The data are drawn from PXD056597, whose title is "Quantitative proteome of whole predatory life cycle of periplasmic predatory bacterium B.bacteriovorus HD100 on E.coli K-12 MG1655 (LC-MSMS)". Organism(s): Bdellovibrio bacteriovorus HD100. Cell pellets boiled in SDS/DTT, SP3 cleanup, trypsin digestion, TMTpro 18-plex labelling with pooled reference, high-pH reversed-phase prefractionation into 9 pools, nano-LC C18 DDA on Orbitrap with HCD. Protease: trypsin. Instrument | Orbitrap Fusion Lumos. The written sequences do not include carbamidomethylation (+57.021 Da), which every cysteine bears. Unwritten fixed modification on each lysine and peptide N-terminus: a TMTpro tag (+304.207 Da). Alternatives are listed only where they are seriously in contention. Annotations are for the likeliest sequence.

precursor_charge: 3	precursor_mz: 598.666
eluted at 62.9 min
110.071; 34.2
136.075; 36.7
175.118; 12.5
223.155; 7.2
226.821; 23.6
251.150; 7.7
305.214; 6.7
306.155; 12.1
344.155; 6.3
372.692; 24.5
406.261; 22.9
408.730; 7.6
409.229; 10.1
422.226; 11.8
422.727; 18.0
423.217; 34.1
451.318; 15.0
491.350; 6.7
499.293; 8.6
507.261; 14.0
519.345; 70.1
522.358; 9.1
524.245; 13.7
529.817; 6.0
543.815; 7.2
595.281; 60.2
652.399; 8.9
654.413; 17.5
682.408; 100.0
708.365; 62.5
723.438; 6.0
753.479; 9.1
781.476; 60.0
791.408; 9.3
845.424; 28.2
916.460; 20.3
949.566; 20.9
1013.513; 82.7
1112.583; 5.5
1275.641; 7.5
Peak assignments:
175.118 y1
524.245 y4
595.281 y5
708.365 y6
845.424 y7
423.217 y7++
916.460 y8
1013.513 y9
507.261 y9++
1112.583 y10
1275.641 y11
406.261 b1
519.345 b2
682.408 b3
781.476 b4
949.566 b6
543.815 b7++
344.155 y3-NH3
491.350 a2
654.413 a3
753.479 a4
223.155 int(HL-CO)
251.150 int(HL)
306.155 int(PAH)
110.071 Imm-H
136.075 Imm-Y
305.214 tag ion
Plausible peptides:
1) TIYVPAHLAYGER, very high
Elemental formula: C77[13C]7H129N19[15N]2O22
Calculated mass: 1792.9797 Da
Share of listed intensity explained: 83%
Bonds covered: 10 of 12
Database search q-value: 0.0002
Neutral mass: 1792.976 Da